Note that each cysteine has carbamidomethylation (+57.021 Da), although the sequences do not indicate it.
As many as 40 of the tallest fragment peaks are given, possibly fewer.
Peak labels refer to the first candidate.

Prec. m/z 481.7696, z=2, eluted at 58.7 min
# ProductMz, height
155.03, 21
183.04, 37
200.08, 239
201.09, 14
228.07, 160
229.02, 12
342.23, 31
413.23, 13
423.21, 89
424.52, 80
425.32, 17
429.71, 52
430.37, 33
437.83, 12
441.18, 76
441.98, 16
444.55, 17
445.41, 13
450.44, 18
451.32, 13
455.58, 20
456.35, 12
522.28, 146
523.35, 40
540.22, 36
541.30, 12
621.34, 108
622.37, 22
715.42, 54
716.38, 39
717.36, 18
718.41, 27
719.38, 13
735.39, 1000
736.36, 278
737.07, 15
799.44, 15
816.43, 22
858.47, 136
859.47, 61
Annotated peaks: y(3)+ +FEK at 423.21, y(4)+ +V at 522.28, y(5)+ +V at 621.34, y(6)+ +N at 735.39, b(2)+ +NI at 228.07, b(3)+ +N at 342.23, b(4)+ +V at 441.18, b(5)+ +V at 540.22, b(7)+ +FE at 816.43, y(6)-NH3+ at 718.41, a(2)+ at 200.08, b(5)+ isotope at 541.30, y(5)+ isotope at 622.37, y(6)-NH3+ isotope at 719.38, y(6)+ isotope at 736.36
Peptide call: NINVVFEK
Certainty: almost certain, 99%
Mods: none
Calculated mass: 961.5233 Da
Share of listed intensity explained: 74%
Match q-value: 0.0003
Measured neutral mass: 961.525 Da
Order taken from the database: N1-I2, F6-E7

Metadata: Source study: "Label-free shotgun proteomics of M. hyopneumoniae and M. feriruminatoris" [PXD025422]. The study covers Mesomycoplasma hyopneumoniae 232 and Mycoplasma feriruminatoris. Recorded for this sample: strain: 232; material: cells; medium: Hayflick medium without glucose with 0.5% sodium pyruvate; time: 48 h growth. enzyme=trypsin. The peptide ions were fragmented by CID; the mass spectrometer was LTQ Orbitrap Velos. Fragment tolerance: 0.5 m/z.